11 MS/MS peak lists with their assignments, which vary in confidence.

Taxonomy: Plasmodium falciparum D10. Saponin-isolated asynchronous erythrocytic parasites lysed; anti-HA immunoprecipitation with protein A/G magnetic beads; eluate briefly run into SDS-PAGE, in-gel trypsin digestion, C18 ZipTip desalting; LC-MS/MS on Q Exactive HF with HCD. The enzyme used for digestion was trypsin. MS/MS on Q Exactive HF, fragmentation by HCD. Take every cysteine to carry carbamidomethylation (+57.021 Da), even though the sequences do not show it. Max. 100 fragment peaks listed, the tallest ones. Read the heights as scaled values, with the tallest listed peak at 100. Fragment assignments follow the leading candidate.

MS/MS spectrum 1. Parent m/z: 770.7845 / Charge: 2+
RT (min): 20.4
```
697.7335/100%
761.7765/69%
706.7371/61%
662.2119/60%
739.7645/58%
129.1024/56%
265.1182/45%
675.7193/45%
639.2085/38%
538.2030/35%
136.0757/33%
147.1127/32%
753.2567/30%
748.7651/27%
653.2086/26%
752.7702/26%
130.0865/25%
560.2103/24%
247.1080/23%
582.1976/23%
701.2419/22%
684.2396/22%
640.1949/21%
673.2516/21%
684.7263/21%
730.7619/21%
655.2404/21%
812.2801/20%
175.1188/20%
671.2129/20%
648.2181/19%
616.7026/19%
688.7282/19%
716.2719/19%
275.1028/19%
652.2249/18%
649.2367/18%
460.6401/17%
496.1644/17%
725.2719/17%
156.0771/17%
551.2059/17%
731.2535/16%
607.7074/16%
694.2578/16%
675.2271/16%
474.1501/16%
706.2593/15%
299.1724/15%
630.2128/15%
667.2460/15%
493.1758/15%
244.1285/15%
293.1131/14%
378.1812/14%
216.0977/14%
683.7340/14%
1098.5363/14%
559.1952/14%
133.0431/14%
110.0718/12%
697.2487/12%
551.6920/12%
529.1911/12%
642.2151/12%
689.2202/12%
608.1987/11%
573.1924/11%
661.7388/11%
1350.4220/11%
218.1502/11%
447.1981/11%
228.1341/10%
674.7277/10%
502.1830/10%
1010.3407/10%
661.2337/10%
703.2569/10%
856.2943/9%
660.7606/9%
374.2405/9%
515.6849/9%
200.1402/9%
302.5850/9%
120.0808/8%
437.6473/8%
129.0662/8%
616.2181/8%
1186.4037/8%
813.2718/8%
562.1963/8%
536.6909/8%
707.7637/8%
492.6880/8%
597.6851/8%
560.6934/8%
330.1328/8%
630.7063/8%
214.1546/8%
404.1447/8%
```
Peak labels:
147.11 y1+ +K
218.15 y2+ +A
378.18 y3+ +C
667.25 y5+ +EC
560.21 y9++
706.26 y11++ +YE
293.11 b2+ +EY
129.10 y1-H2O+
130.09 y1-NH3+
200.14 y2-H2O+
649.24 y5-H2O+
515.68 y8-H2O++
551.21 y9-H2O++
551.69 y9-NH3++
616.22 y10-NH3++
697.25 y11-H2O++
275.10 b2-H2O+
404.14 b3-H2O+
856.29 b7-H2O+
265.12 a2+
761.78 precursor-H2O++
133.04 imm C(cam)
136.08 imm Y
Leading candidate: EYEATLEECCAK and a calcium ion in place of two protons (+37.947 Da), position not fixed by the fragments (very likely)

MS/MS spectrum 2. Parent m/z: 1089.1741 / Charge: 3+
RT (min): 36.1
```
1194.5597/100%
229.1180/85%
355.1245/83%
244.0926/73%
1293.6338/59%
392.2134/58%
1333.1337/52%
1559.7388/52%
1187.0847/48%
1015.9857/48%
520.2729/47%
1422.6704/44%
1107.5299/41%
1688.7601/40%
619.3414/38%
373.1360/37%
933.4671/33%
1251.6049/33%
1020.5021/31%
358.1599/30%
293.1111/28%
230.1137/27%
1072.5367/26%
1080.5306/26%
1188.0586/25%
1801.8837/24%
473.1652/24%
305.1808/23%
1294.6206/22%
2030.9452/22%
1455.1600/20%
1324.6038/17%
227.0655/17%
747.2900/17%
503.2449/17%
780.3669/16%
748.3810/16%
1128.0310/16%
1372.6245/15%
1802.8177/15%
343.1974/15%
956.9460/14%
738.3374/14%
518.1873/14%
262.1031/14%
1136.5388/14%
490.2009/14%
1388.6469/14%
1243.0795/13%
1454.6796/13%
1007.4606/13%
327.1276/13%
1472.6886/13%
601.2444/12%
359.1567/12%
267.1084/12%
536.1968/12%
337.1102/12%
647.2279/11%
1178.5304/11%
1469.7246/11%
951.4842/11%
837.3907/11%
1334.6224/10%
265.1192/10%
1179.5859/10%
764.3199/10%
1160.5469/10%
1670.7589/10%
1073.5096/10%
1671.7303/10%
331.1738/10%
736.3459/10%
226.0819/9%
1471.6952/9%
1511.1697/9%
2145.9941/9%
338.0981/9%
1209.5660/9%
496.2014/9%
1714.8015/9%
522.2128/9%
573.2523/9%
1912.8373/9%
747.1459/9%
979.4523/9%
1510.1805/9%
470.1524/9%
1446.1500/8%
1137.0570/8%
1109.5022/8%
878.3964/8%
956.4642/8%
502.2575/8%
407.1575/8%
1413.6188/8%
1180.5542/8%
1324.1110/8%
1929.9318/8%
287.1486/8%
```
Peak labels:
305.18 y3+ +SAK
392.21 y4+ +S
520.27 y5+ +Q
619.34 y6+ +V
748.38 y7+ +E
933.47 y9+ +GQ
1020.50 y10+ +S
1107.53 y11+ +S
1194.56 y12+ +S
1293.63 y13+ +V
1422.67 y14+ +E
1559.74 y15+ +H
780.37 y15++
1688.76 y16+ +E
1801.88 y17+ +I
1929.93 y18+ +Q
2030.95 y19+ +T
1015.99 y19++
1072.54 y20++ +I
1136.54 y21++ +Q
1187.08 y22++ +T
1251.60 y23++ +E
1333.13 y24++ +Y
1454.68 y26++ +N[Deamidated]Q
229.12 b2+ +DI
358.16 b3+ +E
601.24 b5+ +N[Deamidated]Q
764.32 b6+ +Y
1324.11 b23++
502.26 y5-H2O+
503.24 y5-NH3+
1670.76 y16-H2O+
1671.73 y16-NH3+
956.46 y18-H2O++
956.95 y18-NH3++
1007.46 y19-NH3++
1128.03 y21-NH3++
1243.08 y23-NH3++
1324.60 y24-NH3++
1388.65 y25-NH3++
1446.15 y26-NH3++
1510.18 y27-H2O++
747.29 b6-NH3+
573.25 a5+
230.11 TQ internal
244.09 N[Deamidated]Q internal
262.10 SSS internal
265.12 YE-CO internal
267.11 EH internal
293.11 YE internal
343.20 TQI internal
355.12 EN[Deamidated]Q-H2O internal
359.16 ETQ internal
373.14 EN[Deamidated]Q internal
407.16 N[Deamidated]QY internal
536.20 EN[Deamidated]QY internal
Leading candidate: DIEN[Deamidated]QYETQITQIEHEVSSSGQEVQSSAK (likely); or DIENQ[Deamidated]YETQITQIEHEVSSSGQEVQSSAK (long shot)

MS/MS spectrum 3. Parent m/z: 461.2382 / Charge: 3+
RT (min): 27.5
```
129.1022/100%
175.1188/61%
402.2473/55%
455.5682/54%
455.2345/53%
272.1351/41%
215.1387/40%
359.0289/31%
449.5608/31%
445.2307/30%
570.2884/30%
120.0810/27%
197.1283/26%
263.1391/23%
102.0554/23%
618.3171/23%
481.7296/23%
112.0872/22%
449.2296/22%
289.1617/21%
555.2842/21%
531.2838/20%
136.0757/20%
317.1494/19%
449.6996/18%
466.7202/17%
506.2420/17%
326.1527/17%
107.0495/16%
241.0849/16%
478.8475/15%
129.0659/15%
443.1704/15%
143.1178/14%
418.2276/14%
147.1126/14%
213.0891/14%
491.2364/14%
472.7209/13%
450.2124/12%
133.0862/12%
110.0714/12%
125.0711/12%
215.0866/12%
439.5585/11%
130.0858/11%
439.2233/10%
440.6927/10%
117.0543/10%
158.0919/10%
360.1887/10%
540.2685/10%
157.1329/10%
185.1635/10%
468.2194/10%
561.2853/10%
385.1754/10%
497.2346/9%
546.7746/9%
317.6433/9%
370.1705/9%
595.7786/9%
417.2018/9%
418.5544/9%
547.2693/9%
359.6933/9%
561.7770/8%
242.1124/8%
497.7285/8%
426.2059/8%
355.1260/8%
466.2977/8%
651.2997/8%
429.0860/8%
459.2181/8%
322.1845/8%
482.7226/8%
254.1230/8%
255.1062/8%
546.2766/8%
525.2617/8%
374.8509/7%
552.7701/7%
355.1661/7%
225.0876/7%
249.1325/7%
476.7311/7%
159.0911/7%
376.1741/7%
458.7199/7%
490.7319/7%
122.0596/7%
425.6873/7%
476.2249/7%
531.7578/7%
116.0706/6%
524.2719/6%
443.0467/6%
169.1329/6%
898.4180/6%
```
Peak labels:
175.12 y1+ +R
289.16 y2+ +N
402.25 y3+ +L
531.28 y4+ +E
618.32 y5+ +S
449.70 y7++ +E[Cation:Ca]I
506.24 y8++ +I
570.29 y9++ +K
651.30 b5+
326.15 b5++
426.21 b7++ +IS
490.73 b8++ +E
547.27 b9++ +L
158.09 y1-NH3+
272.14 y2-NH3+
440.69 y7-H2O++
497.23 y8-H2O++
497.73 y8-NH3++
561.29 y9-H2O++
561.78 y9-NH3++
466.30 b4-H2O+
317.15 b5-H2O++
317.64 b5-NH3++
417.20 b7-H2O++
481.73 b8-H2O++
595.78 b10-NH3++
102.06 a1+
215.14 a2+
455.23 precursor-H2O+++
455.57 precursor-NH3+++
112.09 imm R-NH3
Leading candidate: EIKIEISELNR and a calcium ion in place of two protons (+37.947 Da), position not fixed by the fragments (very likely)

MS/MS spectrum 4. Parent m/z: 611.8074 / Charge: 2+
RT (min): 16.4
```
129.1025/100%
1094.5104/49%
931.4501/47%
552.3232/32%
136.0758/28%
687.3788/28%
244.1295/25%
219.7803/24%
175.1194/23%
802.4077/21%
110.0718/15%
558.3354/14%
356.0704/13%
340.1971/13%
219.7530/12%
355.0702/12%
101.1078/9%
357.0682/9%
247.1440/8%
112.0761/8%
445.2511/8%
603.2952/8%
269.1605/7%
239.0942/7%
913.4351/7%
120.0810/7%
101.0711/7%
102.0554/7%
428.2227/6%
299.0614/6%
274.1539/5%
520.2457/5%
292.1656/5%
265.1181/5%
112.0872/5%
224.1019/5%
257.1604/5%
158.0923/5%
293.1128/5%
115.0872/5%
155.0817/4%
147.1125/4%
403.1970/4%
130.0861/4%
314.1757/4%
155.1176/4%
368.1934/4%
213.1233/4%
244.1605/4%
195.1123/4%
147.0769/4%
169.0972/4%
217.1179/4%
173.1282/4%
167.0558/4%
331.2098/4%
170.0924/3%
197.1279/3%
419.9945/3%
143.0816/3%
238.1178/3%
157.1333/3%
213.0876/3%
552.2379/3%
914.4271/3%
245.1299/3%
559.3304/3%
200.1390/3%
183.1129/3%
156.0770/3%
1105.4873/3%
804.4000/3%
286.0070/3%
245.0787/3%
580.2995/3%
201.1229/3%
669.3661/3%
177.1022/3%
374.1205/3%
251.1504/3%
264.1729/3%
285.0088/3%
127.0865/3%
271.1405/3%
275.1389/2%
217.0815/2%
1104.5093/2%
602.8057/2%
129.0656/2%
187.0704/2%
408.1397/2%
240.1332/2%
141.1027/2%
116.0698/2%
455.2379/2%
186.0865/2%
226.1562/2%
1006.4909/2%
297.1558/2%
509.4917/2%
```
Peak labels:
175.12 y1+ +R
331.21 y2+ +K[Formyl]
445.25 y3+ +N
558.34 y4+ +I
687.38 y5+ +E
802.41 y6+ +D
931.45 y7+ +E
1094.51 y8+ +Y
292.17 b2+ +KY
158.09 y1-NH3+
428.22 y3-NH3+
669.37 y5-H2O+
913.44 y7-H2O+
914.43 y7-NH3+
274.15 b2-H2O+
275.14 b2-NH3+
403.20 b3-H2O+
101.11 a1+
264.17 a2+
602.81 precursor-H2O++
603.30 precursor-NH3++
374.12 EDE internal
408.14 YED internal
102.06 imm E
112.09 imm R-NH3
136.08 imm Y
Leading candidate: KYEDEINK[Formyl]R (very likely)

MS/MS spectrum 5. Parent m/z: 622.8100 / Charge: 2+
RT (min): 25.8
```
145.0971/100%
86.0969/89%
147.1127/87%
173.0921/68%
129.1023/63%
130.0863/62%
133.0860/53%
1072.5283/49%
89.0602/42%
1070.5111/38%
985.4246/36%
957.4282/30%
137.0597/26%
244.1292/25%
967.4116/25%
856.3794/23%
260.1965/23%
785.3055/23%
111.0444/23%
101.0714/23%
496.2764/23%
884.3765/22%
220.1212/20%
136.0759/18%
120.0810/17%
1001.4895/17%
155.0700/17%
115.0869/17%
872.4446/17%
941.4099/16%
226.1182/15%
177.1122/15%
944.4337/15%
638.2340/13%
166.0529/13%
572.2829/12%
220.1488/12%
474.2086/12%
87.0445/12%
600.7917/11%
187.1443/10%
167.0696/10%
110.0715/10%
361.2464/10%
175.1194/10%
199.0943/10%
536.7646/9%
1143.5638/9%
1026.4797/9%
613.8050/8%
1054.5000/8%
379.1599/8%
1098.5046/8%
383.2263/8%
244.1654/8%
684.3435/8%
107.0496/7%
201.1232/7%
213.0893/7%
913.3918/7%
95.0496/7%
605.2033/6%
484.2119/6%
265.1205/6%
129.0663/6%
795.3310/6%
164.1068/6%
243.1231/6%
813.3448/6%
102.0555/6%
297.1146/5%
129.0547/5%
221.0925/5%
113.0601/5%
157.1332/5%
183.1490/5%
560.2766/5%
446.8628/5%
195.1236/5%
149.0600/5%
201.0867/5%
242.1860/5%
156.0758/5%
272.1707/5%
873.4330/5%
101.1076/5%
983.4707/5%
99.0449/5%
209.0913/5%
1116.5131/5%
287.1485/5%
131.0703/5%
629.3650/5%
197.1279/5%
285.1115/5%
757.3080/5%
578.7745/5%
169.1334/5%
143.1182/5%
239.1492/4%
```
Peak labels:
147.11 y1+ +K
260.20 y2+ +L
361.25 y3+ +T
872.44 y7+
1001.49 y8+ +E
1072.53 y9+ +A
536.76 y9++
1143.56 y10+ +A
572.28 y10++
173.09 b2+ +TA
244.13 b3+ +A
638.23 b6+ +ENE[Cation:Na]
785.31 b7+ +F
884.38 b8+ +V
985.42 b9+ +T
1098.50 b10+ +L
129.10 y1-H2O+
130.09 y1-NH3+
242.19 y2-H2O+
983.47 y8-H2O+
226.12 b3-H2O+
967.41 b9-H2O+
145.10 a2+
757.31 a7+
856.38 a8+
957.43 a9+
1070.51 a10+
613.81 precursor-H2O++
201.09 AE internal
201.12 VT internal
86.10 imm L/I
101.11 imm K
102.06 imm E
120.08 imm F
Leading candidate: TAAENEFVTLK and a sodium ion in place of a proton (+21.982 Da), position not fixed by the fragments (very likely)

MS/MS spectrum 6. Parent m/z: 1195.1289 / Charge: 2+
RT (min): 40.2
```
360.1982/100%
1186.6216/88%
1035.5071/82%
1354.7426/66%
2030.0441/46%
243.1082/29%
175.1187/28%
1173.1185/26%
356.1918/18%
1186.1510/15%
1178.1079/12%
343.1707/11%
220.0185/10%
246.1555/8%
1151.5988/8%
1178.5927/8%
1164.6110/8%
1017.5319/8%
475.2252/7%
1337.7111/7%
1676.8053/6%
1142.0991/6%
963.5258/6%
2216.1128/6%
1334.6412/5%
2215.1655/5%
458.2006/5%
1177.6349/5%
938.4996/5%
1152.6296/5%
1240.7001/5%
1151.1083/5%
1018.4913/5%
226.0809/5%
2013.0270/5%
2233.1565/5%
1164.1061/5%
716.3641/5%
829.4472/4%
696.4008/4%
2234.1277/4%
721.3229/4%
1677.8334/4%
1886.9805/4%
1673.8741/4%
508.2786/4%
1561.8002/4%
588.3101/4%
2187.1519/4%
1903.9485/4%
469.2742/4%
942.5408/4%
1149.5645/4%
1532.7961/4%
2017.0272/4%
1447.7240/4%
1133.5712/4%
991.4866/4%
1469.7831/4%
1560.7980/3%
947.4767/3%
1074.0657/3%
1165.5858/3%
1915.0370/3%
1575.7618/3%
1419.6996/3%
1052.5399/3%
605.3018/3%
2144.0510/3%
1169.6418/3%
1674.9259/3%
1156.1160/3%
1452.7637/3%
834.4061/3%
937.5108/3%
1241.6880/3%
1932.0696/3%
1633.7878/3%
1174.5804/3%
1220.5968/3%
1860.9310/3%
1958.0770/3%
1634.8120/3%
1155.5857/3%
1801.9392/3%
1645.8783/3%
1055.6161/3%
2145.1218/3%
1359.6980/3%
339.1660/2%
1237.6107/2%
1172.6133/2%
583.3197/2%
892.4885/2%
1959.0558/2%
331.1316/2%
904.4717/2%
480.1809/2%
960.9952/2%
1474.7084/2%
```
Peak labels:
175.12 y1+ +R
246.16 y2+ +A
360.20 y3+ +N
475.23 y4+ +D
588.31 y5+ +I
716.36 y6+ +Q
829.45 y7+ +L
942.54 y8+ +L
1055.62 y9+ +I
1169.64 y10+ +N
1240.70 y11+ +A
1354.74 y12+ +N
961.00 y17++
1017.53 y18++ +L
1074.07 y19++ +I
243.11 b2+ +NQ
356.19 b3+ +I
469.27 b4+ +L
583.32 b5+ +N
696.40 b6+ +L
1035.51 b9+ +TTD[Cation:Na]
1149.56 b10+ +N
1220.60 b11+ +A
1334.64 b12+ +N
1447.72 b13+ +I
1560.80 b14+ +L
1673.87 b15+ +L
1801.94 b16+ +Q
1915.04 b17+ +I
2030.04 b18+ +D
2215.17 b20+ +NA
343.17 y3-NH3+
458.20 y4-NH3+
1152.63 y10-NH3+
1337.71 y12-NH3+
1474.71 y13-NH3+
1575.76 y14-NH3+
1676.81 y15-NH3+
1903.95 y17-NH3+
2017.03 y18-NH3+
226.08 b2-NH3+
339.17 b3-NH3+
1018.49 b9-NH3+
2013.03 b18-NH3+
1532.80 a14+
1645.88 a15+
1186.62 precursor-NH3++
1561.80 b14+ iso1
Leading candidate: NQILNLTTDNANILLQIDNAR with a sodium ion in place of a proton (+21.982 Da); the site is not settled (very likely)

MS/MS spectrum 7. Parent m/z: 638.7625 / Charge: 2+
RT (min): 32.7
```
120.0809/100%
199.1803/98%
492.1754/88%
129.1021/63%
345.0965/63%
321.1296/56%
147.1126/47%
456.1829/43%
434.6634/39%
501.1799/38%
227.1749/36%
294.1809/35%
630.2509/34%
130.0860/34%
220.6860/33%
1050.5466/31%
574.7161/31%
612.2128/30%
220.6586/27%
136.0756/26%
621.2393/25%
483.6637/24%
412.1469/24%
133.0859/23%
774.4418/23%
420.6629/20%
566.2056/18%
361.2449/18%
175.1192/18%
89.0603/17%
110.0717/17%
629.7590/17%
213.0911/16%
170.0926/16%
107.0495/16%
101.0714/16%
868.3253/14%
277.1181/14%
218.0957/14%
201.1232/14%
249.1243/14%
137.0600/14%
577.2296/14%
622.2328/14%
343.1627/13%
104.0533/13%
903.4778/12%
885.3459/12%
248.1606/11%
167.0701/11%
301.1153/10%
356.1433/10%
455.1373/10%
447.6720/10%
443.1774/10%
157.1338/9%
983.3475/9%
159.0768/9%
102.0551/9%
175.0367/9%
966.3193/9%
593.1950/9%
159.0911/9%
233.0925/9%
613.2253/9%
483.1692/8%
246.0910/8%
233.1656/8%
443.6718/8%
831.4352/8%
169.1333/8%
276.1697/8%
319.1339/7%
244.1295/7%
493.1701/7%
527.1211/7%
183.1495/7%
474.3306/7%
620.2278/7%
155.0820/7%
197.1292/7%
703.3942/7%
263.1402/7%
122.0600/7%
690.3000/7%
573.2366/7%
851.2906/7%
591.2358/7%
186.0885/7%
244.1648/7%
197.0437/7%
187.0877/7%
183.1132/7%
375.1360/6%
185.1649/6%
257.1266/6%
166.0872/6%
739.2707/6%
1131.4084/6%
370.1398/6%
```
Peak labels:
147.11 y1+ +K
294.18 y2+ +F
246.09 b2+ +NM
527.12 b4+ +QD[Cation:Ca]
739.27 b6+ +LV
868.33 b7+ +E
983.35 b8+ +D
129.10 y1-H2O+
130.09 y1-NH3+
276.17 y2-H2O+
443.67 y7-NH3++
573.24 y9-NH3++
356.14 b3-H2O+
851.29 b7-NH3+
966.32 b8-NH3+
218.10 a2+
629.76 precursor-H2O++
630.25 precursor-NH3++
101.07 imm Q
102.06 imm E
104.05 imm M
120.08 imm F
Leading candidate: NMQDLVEDFK plus a calcium ion in place of two protons (+37.947 Da), site not determined (likely)

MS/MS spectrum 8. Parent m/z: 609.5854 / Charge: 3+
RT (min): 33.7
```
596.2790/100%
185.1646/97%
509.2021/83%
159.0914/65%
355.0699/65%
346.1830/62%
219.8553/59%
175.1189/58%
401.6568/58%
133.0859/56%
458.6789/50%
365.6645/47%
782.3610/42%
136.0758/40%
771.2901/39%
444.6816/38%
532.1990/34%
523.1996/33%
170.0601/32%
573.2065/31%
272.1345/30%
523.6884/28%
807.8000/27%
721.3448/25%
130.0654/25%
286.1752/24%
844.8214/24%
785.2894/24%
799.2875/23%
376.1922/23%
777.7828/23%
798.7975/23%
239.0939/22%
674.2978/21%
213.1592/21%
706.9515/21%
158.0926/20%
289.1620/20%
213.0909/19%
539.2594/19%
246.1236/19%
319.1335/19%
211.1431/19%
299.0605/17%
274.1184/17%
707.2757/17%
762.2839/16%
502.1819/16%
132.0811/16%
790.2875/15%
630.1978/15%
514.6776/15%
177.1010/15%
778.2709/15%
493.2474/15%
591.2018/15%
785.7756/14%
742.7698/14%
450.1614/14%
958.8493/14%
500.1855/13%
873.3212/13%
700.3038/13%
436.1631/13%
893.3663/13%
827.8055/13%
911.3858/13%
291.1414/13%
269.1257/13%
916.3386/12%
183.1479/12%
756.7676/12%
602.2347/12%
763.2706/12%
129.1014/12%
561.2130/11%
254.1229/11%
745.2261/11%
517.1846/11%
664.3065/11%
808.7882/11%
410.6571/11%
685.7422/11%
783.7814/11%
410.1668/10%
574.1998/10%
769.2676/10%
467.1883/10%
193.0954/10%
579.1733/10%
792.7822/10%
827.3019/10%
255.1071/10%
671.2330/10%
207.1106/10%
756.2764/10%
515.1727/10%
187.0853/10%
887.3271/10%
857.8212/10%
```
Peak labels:
175.12 y1+ +R
289.16 y2+ +N
376.19 y3+ +S
539.26 y4+ +Y
596.28 y5+ +G
782.36 y6+ +W
911.39 y7+ +E
671.23 y10++ +YD[Cation:Ca]N
807.80 y12++ +SW
213.16 b2+ +LV
916.34 b7+
158.09 y1-NH3+
272.13 y2-NH3+
798.80 y12-H2O++
799.29 y12-NH3++
185.16 a2+
136.08 imm Y
159.09 imm W
Leading candidate: LVSWYDNEWGYSNR, carrying a calcium ion in place of two protons (+37.947 Da) at an undetermined site (very likely)

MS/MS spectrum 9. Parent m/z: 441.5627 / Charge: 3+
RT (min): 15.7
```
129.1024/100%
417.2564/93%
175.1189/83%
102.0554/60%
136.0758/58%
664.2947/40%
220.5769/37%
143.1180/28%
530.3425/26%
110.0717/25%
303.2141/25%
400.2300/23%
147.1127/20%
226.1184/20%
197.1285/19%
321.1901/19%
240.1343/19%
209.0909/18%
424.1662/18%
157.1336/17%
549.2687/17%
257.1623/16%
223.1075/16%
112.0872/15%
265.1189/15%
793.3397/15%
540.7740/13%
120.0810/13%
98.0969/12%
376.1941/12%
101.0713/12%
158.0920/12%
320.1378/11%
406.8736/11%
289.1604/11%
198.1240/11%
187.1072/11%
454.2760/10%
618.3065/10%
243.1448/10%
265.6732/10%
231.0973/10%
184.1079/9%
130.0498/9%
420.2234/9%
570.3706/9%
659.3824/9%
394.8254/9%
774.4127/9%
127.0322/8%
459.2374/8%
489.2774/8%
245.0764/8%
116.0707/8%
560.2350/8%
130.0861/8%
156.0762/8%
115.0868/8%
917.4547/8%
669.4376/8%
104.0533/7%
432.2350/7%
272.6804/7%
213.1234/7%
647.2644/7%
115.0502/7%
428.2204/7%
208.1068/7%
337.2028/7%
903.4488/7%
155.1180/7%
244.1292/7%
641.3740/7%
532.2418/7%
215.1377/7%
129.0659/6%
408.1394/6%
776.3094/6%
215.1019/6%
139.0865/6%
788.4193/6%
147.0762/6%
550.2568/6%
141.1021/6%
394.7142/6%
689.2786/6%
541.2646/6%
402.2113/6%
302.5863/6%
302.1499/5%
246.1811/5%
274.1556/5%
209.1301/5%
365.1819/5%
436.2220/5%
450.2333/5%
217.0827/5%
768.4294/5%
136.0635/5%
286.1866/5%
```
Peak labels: no ion series assigned
Leading candidate: unidentified

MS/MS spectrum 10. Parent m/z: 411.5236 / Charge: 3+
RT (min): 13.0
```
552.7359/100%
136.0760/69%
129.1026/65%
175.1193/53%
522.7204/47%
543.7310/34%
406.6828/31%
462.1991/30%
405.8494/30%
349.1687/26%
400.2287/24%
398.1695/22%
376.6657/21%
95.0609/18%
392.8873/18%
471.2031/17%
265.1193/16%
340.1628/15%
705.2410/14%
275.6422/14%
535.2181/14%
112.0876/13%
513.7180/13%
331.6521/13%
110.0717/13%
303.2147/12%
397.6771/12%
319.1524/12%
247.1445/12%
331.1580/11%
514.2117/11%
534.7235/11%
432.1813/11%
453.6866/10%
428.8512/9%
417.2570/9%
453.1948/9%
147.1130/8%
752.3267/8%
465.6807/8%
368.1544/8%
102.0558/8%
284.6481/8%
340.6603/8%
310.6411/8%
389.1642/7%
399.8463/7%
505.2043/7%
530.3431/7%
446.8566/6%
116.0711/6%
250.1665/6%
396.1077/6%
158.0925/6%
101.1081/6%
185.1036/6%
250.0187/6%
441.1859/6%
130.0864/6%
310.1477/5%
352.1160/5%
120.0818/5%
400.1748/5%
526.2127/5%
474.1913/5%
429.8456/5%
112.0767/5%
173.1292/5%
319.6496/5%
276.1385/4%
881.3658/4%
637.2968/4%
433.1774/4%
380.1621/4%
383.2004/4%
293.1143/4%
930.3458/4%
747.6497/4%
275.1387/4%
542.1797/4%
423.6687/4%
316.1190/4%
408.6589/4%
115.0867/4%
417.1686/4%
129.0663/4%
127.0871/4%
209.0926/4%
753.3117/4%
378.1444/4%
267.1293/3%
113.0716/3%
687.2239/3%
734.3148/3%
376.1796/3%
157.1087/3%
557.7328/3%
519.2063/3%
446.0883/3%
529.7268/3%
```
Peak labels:
175.12 y1+ +R
303.21 y2+ +K
417.26 y3+ +N
530.34 y4+ +I
349.17 y5++ +E[Cation:Ca]
406.68 y6++ +D
471.20 y7++ +E
552.74 y8++ +Y
352.12 b5++
408.66 b6++ +I
930.35 b7+ +N
465.68 b7++
529.73 b8++ +K
157.11 y1-H2O+
158.09 y1-NH3+
400.23 y3-NH3+
340.16 y5-H2O++
397.68 y6-H2O++
398.17 y6-NH3++
462.20 y7-H2O++
543.73 y8-H2O++
275.14 b2-NH3+
519.21 b4-NH3+
101.11 a1+
405.85 precursor-NH3+++
265.12 YE-CO internal
293.11 YE internal
396.11 DE[Cation:Ca]I internal
102.06 imm E
112.09 imm R-NH3
136.08 imm Y
Leading candidate: KYEDEINKR with a calcium ion in place of two protons (+37.947 Da); the site is not settled (very likely)

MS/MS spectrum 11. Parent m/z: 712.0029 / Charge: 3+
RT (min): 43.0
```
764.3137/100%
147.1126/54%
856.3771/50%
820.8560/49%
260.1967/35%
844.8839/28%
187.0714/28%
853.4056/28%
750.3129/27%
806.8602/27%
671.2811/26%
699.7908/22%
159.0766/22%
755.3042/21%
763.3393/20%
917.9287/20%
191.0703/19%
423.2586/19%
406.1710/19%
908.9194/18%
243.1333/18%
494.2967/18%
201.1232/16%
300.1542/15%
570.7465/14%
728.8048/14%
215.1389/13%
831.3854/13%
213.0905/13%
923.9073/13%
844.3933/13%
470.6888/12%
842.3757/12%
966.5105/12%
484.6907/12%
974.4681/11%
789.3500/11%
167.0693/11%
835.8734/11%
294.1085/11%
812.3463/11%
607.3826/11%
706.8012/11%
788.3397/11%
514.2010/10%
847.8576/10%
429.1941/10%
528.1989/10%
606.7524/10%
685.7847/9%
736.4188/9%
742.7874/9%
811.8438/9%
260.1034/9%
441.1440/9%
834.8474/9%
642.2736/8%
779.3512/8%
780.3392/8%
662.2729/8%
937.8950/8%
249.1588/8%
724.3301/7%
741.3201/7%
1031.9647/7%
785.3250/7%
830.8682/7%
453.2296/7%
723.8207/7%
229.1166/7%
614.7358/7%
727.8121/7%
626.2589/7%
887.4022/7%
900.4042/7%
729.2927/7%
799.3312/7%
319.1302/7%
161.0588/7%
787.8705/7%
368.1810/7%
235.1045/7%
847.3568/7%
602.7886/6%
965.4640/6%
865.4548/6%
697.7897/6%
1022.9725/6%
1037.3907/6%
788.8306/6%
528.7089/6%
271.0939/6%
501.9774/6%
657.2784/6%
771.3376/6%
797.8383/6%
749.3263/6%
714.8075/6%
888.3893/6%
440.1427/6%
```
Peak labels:
147.11 y1+ +K
260.20 y2+ +L
423.26 y3+ +Y
494.30 y4+ +A
607.38 y5+ +L
736.42 y6+ +E
865.45 y7+ +E
966.51 y8+ +T
787.87 y13++
853.41 y14++ +M
917.93 y15++ +E
974.47 y16++ +L
1031.96 y17++ +D
187.07 b2+ +AD
300.15 b3+ +L
429.19 b4+ +E
844.39 y14-H2O++
844.88 y14-NH3++
908.92 y15-H2O++
965.46 y16-H2O++
1022.97 y17-H2O++
671.28 b6-NH3+
1037.39 b9-H2O+
159.08 a2+
Leading candidate: ADLEMQIESLTEELAYLK with a calcium ion in place of two protons (+37.947 Da); the site is not settled (very likely)